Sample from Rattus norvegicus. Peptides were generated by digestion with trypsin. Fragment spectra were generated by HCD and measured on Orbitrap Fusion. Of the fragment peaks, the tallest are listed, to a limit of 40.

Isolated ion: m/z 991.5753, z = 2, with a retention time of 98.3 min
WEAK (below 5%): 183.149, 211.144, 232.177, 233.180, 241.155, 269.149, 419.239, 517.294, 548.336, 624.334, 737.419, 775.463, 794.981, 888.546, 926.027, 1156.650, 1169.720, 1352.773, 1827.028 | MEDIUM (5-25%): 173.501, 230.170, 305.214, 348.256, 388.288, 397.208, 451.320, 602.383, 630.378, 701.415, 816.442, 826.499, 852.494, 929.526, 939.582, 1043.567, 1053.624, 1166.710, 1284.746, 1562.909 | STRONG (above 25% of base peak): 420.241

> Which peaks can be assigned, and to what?
826.499: y4
939.582: y5 +I
1053.624: y6 +N
1166.710: y7 +L
1352.773: y9 +AD
1562.909: y11 +PL
420.241: b1 +[TMTpro]-D
517.294: b2 +P
630.378: b3 +L
701.415: b4 +A
816.442: b5 +D
929.526: b6 +L
1043.567: b7 +N
1156.650: b8 +I
794.981: b9++ +K[TMTpro]
852.494: b10++ +D
926.027: b11++ +F
602.383: a3
183.149: internal PL-CO
211.144: internal PL
397.208: internal PLAD
548.336: internal K[TMTpro]D
624.334: internal PLADLN
775.463: internal NIK[TMTpro]D
305.214: cleaved tag

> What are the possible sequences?
1. [TMTpro]-DPLADLNIK[TMTpro]DFL: 99%

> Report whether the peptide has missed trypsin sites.
The sequence shows 1: after K9.